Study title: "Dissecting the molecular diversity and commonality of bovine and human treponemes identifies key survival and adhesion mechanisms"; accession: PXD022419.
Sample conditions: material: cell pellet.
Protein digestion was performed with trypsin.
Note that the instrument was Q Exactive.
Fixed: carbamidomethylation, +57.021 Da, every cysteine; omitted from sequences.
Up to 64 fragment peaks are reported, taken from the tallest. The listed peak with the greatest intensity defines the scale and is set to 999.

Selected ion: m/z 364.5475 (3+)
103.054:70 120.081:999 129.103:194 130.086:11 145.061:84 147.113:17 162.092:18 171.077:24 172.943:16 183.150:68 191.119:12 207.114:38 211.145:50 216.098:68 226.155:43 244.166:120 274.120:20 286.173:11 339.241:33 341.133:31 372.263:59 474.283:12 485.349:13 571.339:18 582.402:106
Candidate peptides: {"FSGAFPIKPK": "99%"}
Molecular formula: C54H82N12O12 | Calculated monoisotopic mass: 1090.6175 Da | Precursor mass error: +2.9 ppm | Share of listed intensity explained: 90% | Cleavages seen: 5 of 9 | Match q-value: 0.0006 | Measured neutral mass: 1090.621 Da | Residues whose order the peaks leave open: F1-F5
Peak identities: 120.08 immonium F, 129.10 y1-H2O, 130.09 y1-NH3, 145.06 int. SG, 147.11 y1, 183.15 int. PI-CO, 207.11 a2, 211.15 int. PI, 216.10 int. SGA, 226.16 y2-H2O, 244.17 y2, 274.12 b3-H2O, 339.24 int. PIK, 372.26 y3, 485.35 y4, 582.40 y5